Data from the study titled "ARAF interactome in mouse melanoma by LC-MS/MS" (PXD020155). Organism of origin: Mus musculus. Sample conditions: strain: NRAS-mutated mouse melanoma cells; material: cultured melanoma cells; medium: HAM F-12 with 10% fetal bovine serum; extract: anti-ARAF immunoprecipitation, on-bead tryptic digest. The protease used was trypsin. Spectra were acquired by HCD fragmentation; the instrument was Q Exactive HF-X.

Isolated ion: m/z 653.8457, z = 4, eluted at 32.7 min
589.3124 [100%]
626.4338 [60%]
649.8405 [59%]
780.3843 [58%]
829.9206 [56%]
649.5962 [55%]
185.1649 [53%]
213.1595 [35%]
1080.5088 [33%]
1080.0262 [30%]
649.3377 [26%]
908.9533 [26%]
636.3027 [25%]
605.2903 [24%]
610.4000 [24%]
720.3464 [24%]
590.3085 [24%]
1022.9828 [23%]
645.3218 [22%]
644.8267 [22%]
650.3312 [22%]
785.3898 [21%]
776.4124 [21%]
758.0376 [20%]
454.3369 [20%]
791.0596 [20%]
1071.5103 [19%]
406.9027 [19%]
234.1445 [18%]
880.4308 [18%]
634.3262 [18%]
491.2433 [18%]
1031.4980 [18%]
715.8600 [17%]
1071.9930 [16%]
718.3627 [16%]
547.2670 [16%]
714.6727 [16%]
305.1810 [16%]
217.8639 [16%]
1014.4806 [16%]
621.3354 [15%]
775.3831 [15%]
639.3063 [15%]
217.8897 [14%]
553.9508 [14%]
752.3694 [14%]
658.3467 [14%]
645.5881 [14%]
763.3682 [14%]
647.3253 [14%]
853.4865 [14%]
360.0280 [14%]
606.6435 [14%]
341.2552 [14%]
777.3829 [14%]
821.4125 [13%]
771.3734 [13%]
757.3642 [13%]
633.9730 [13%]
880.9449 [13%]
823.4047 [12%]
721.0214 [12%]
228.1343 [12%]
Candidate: KLVINGGNGTVEDRKPSELNGEASK
Assignment confidence: 99%
Bond coverage: 17 of 24
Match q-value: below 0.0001
Protein match: CD44 antigen (Cd44, P15379)
Location: 717-741
Protein's organism: Mus musculus
Peak assignments: 589.31 b(17)³⁺, 649.84 y(12)-NH3²⁺, 780.38 y(14)²⁺, 829.92 y(15)²⁺, 649.60 precursor-NH3⁴⁺, 185.16 internal LV-CO, 213.16 internal LV, 1080.03 y(21)²⁺, 649.34 b(13)²⁺, 908.95 y(17)²⁺, 605.29 y(6), 720.35 y(21)³⁺, 1022.98 y(20)²⁺, 758.04 y(22)³⁺, 454.34 b(4), 791.06 y(23)³⁺, 1071.51 y(21)-NH3²⁺, 234.14 y(2), 880.43 y(16)²⁺, 491.24 y(5), 1031.50 y(10), 715.86 y(13)²⁺, 718.36 y(7), 305.18 y(3), 1014.48 y(10)-NH3, 658.35 y(12)²⁺, 853.49 b(9), 341.26 b(3), 821.41 y(15)-NH3²⁺, 771.37 y(14)-H2O²⁺, 228.13 internal IN